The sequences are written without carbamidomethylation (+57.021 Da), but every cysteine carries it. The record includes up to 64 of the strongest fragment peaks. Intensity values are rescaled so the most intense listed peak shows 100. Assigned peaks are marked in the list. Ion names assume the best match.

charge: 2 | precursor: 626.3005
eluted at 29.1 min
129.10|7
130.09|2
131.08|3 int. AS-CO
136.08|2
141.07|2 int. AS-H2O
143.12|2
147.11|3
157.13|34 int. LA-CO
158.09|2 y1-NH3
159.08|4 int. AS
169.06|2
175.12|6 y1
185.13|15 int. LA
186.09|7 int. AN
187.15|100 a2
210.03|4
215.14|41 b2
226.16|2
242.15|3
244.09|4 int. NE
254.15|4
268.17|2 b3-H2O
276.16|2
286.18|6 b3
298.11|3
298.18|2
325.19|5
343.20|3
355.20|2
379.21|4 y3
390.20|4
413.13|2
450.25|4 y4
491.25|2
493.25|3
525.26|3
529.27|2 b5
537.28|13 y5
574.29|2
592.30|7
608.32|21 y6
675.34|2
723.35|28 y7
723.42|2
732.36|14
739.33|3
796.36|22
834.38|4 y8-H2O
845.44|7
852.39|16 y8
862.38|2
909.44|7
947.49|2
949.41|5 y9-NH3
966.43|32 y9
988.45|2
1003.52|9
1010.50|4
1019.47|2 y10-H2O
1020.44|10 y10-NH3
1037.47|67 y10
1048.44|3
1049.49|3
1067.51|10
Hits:
1) TLANEDASAGFR, probability 0.99
Modified residues: none
Error: -2.1 ppm
Share of listed intensity explained: 73%
Bond coverage: 9 of 11
Species: Trichoplusia ni
Observed mass: 1250.586 Da
Residues whose order the peaks leave open: T1-L2, G10-F11

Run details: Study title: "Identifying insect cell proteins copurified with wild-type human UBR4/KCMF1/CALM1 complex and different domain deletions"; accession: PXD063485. Biological source: Trichoplusia ni. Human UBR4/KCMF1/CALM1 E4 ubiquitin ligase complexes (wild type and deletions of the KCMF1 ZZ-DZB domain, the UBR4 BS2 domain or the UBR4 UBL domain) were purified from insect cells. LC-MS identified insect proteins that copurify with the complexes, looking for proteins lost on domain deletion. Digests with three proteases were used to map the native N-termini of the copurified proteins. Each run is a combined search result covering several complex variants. Conditions of this sample: strain: High Five cells; material: purified recombinant human UBR4/KCMF1/CALM1 complex with copurified insect proteins; extract: HisTrap affinity and size-exclusion purification. The protease used was trypsin. Measured on Orbitrap Exploris 480 (HCD).